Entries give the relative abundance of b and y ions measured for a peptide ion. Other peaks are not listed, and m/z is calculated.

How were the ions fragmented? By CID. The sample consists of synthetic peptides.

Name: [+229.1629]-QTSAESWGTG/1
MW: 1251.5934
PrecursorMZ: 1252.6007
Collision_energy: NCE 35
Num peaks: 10
358.229 4 b(1)
459.276 10 b(2)
546.308 16 b(3)
617.346 28 b(4)
746.388 100 b(5)
833.420 83 b(6)
895.379 2 y(9)
1019.500 69 b(7)
1076.521 55 b(8)
1177.569 71 b(9)

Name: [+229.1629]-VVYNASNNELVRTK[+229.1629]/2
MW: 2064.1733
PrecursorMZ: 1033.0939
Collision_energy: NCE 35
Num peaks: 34
329.239 51 b(1)
376.276 22 y(1)
428.307 66 b(2)
477.323 21 y(2)
544.835 1 y(7) 2+
591.370 48 b(3)
601.856 8 y(8) 2+
633.424 47 y(3)
645.372 3 y(9) 2+
680.891 8 y(10) 2+
705.413 81 b(4)
732.493 30 y(4)
737.912 7 y(11) 2+
776.450 47 b(5)
794.936 25 b(12) 2+
819.444 24 y(12) 2+
845.577 100 y(5)
863.482 28 b(6)
868.978 53 y(13) 2+
974.620 24 y(6)
977.525 36 b(7)
1088.662 29 y(7)
1091.568 22 b(8)
1202.705 36 y(8)
1220.611 54 b(9)
1289.737 73 y(9)
1333.695 34 b(10)
1360.775 67 y(10)
1432.763 28 b(11)
1474.818 72 y(11)
1588.865 12 b(12)
1637.881 94 y(12)
1689.912 16 b(13)
1736.949 81 y(13)

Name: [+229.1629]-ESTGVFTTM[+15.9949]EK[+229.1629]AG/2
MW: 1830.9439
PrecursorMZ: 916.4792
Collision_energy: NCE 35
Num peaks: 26
359.213 36 b(1)
446.245 18 b(2)
504.334 54 y(3)
547.292 26 b(3)
565.292 1 y(8) 2+
604.314 48 b(4)
614.826 1 y(9) 2+
633.377 21 y(4)
643.337 1 y(10) 2+
703.382 90 b(5)
737.376 1 y(12) 2+
780.412 11 y(5)
843.445 100 b(11) 2+
850.451 50 b(6)
878.963 66 b(12) 2+
881.460 16 y(6)
951.498 22 b(7)
982.508 26 y(7)
1052.546 15 b(8)
1129.576 41 y(8)
1199.582 6 b(9)
1228.645 6 y(9)
1285.666 15 y(10)
1328.624 19 b(10)
1386.714 8 y(11)
1473.746 16 y(12)

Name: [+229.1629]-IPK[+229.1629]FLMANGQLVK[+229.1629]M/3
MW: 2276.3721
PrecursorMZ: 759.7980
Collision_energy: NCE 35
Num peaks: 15
343.254 100 b(1)
440.307 5 b(2)
507.316 2 y(2)
594.883 1 b(6) 2+
606.385 2 y(3)
610.838 19 y(9) 2+
630.401 1 b(7) 2+
687.423 3 b(8) 2+
715.933 3 b(9) 2+
719.469 3 y(4)
779.963 2 b(10) 2+
836.505 1 b(11) 2+
886.039 1 b(12) 2+
904.549 1 y(6)
968.070 9 y(13) 2+

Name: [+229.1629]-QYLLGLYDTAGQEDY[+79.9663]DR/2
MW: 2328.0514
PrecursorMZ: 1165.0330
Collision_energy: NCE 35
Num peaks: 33
358.229 8 b(1)
521.292 25 b(2)
533.176 15 y(3)
634.376 33 b(3)
648.203 9 y(4)
747.460 31 b(4)
763.296 2 y(12) 2+
777.245 3 y(5)
791.807 2 y(13) 2+
804.482 21 b(5)
848.349 4 y(14) 2+
904.891 3 y(15) 2+
905.304 3 y(6)
917.566 26 b(6)
962.325 21 y(7)
986.422 4 y(16) 2+
1033.362 13 y(8)
1080.629 24 b(7)
1134.410 100 y(9)
1195.656 42 b(8)
1249.437 9 y(10)
1296.704 5 b(9)
1367.741 6 b(10)
1412.500 13 y(11)
1424.762 3 b(11)
1525.584 5 y(12)
1552.821 3 b(12)
1582.606 16 y(13)
1681.864 4 b(13)
1695.690 6 y(14)
1796.890 6 b(14)
1808.774 3 y(15)
1971.837 2 y(16)

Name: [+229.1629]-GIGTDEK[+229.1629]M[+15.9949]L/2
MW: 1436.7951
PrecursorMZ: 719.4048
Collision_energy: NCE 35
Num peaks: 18
287.192 6 b(1)
400.276 13 b(2)
440.736 1 y(5) 2+
457.297 6 b(3)
491.260 2 y(6) 2+
519.771 2 y(7) 2+
558.345 5 b(4)
576.313 7 y(8) 2+
580.340 33 b(7) 2+
636.395 16 y(3)
653.857 52 b(8) 2+
673.372 100 b(5)
765.438 47 y(4)
802.414 22 b(6)
880.465 7 y(5)
981.512 2 y(6)
1038.534 13 y(7)
1151.618 3 y(8)

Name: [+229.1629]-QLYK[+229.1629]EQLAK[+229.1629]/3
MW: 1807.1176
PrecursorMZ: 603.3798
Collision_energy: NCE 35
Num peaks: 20
188.642 2 y(1) 2+
358.229 26 b(1)
376.276 33 y(1)
447.313 42 y(2)
471.313 18 b(2)
496.321 26 b(4) 2+
560.397 67 y(3)
560.842 92 b(5) 2+
587.882 22 y(6) 2+
624.871 45 b(6) 2+
634.376 11 b(3)
669.413 48 y(7) 2+
681.413 34 b(7) 2+
688.456 27 y(4)
716.932 24 b(8) 2+
725.955 100 y(8) 2+
817.498 53 y(5)
991.634 1 b(4)
1120.677 2 b(5)
1248.735 1 b(6)

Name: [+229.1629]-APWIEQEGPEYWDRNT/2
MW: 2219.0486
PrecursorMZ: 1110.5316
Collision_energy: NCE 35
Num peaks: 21
398.260 6 b(2)
584.339 26 b(3)
633.773 12 y(10) 2+
691.316 3 y(5)
697.423 35 b(4)
762.323 6 y(12) 2+
818.866 24 y(13) 2+
826.466 53 b(5)
911.905 6 y(14) 2+
954.525 21 b(6)
960.432 59 y(15) 2+
983.422 18 y(7)
1051.002 6 b(15) 2+
1080.474 41 y(8)
1083.567 15 b(7)
1266.539 53 y(10)
1394.597 44 y(11)
1523.640 53 y(12)
1636.724 21 y(13)
1822.803 3 y(14)
1919.856 100 y(15)

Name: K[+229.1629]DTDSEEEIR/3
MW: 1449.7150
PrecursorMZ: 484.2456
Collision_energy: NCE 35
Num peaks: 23
175.119 23 y(1)
273.648 7 y(4) 2+
287.674 7 b(3) 2+
288.203 27 y(2)
338.169 7 y(5) 2+
345.187 27 b(4) 2+
381.685 53 y(6) 2+
388.703 40 b(5) 2+
417.246 40 y(3)
439.199 27 y(7) 2+
453.224 63 b(6) 2+
473.292 83 b(2)
517.746 33 b(7) 2+
546.288 100 y(4)
547.236 30 y(9) 2+
574.340 20 b(3)
582.267 30 b(8) 2+
638.809 53 b(9) 2+
675.331 37 y(5)
689.367 27 b(4)
762.363 27 y(6)
776.399 3 b(5)
877.390 7 y(7)

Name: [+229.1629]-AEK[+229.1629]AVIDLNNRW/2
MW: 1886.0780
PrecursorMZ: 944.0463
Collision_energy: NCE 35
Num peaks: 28
301.207 3 b(1)
361.198 1 y(2)
430.250 4 b(2)
465.743 2 y(7) 2+
475.241 1 y(3)
515.277 4 y(8) 2+
589.284 7 y(4)
593.366 7 b(7) 2+
649.908 3 b(8) 2+
702.368 92 y(5)
706.929 6 b(9) 2+
729.425 13 y(10) 2+
763.951 6 b(10) 2+
787.508 11 b(3)
793.946 6 y(11) 2+
817.395 13 y(6)
842.001 46 b(11) 2+
858.545 13 b(4)
957.613 10 b(5)
1029.548 7 y(8)
1070.697 9 b(6)
1100.585 5 y(9)
1185.724 100 b(7)
1298.808 3 b(8)
1412.851 2 b(9)
1457.843 5 y(10)
1526.894 2 b(10)
1586.885 3 y(11)

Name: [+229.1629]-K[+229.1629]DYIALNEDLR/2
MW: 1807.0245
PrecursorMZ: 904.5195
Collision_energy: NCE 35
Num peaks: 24
288.203 38 y(2)
403.230 5 y(3)
525.323 4 b(5) 2+
581.865 5 b(6) 2+
587.428 11 b(1)
638.887 5 b(7) 2+
646.315 3 y(5)
702.455 68 b(2)
703.408 19 b(8) 2+
759.400 5 y(6)
760.922 32 b(9) 2+
817.464 14 b(10) 2+
830.437 10 y(7)
865.518 17 b(3)
943.521 5 y(8)
978.602 15 b(4)
1049.640 14 b(5)
1106.584 69 y(9)
1162.724 10 b(6)
1221.611 13 y(10)
1276.767 5 b(7)
1405.809 9 b(8)
1520.836 100 b(9)
1633.920 7 b(10)